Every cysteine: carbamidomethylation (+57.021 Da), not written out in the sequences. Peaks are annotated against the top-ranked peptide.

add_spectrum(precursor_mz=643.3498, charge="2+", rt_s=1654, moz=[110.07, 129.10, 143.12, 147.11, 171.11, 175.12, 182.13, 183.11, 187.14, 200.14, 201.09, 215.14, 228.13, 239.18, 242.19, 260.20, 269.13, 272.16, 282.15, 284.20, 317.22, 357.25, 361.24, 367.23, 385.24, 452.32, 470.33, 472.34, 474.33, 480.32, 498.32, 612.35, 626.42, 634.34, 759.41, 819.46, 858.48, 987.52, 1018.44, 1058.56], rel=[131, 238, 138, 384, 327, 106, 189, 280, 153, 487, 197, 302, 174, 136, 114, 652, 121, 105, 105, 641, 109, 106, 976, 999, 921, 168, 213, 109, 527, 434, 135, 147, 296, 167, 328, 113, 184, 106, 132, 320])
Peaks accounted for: 200.14 -> a2, 147.11 -> y1, 759.41 -> y7, 1058.56 -> y10, 129.10 -> y1-H2O, 858.48 -> y8, 228.13 -> b2, 634.34 -> prec-H2O 2+, 612.35 -> y6, 110.07 -> imm H, 317.22 -> y3, 987.52 -> y9, 282.15 -> b3-NH3
Candidate: QVAEVFTGHLGK, probability 0.98
Observed mass: 1284.685 Da

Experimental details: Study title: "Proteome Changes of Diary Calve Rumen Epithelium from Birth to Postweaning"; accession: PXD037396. The sample comes from Bos taurus. Recorded for this sample: strain: Holstein; material: rumen epithelium. The proteins had been digested by trypsin. Recorded with HCD fragmentation (instrument: Q Exactive HF).